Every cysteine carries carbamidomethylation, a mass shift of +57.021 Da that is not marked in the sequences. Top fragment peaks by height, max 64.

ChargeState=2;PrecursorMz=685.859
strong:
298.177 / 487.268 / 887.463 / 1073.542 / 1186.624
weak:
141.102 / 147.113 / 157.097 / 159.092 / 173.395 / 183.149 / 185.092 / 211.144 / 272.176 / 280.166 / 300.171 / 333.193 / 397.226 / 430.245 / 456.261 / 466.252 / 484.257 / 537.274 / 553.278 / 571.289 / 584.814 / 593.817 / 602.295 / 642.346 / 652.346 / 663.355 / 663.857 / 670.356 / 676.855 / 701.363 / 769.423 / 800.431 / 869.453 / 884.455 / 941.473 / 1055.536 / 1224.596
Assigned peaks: y1 = 147.113 | a2 = 157.097 | W immonium = 159.092 | internal PI-CO = 183.149 | b2 = 185.092 | internal PI = 211.144 | internal IW-CO = 272.176 | b3-H2O = 280.166 | b3 = 298.177 | internal IW = 300.171 | y2 = 333.193 | internal PIW = 397.226 | y3 = 430.245 | a4 = 456.261 | b4 = 484.257 | y4 = 487.268 | y9^2 = 537.274 | b5-H2O = 553.278 | b5 = 571.289 | y10-H2O^2 = 584.814 | y10^2 = 593.817 | y5 = 602.295 | y11^2 = 642.346 | b6-H2O = 652.346 | b6 = 670.356 | precursor-H2O^2 = 676.855 | y6 = 701.363 | b7 = 769.423 | y7 = 800.431 | y8-H2O = 869.453 | b8 = 884.455 | y8 = 887.463 | b9 = 941.473 | y9-H2O = 1055.536 | y9 = 1073.542 | y10 = 1186.624 | b11 = 1224.596
Possible peptides:
1. SPIWSVVDGPWK | 0.99
Precursor neutral mass: 1369.703 Da
Residues the ladder does not order: none

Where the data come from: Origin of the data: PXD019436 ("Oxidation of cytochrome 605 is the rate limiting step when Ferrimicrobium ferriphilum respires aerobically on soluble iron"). The sample was prepared from Ferrimicrobium acidiphilum DSM 19497. Recorded for this sample: run type: fraction series; strain: DSM 19497; material: cells; fraction: basic reverse phase fraction 02. Digestion was done with trypsin. The instrument was Orbitrap Fusion, and the fragmentation method was HCD.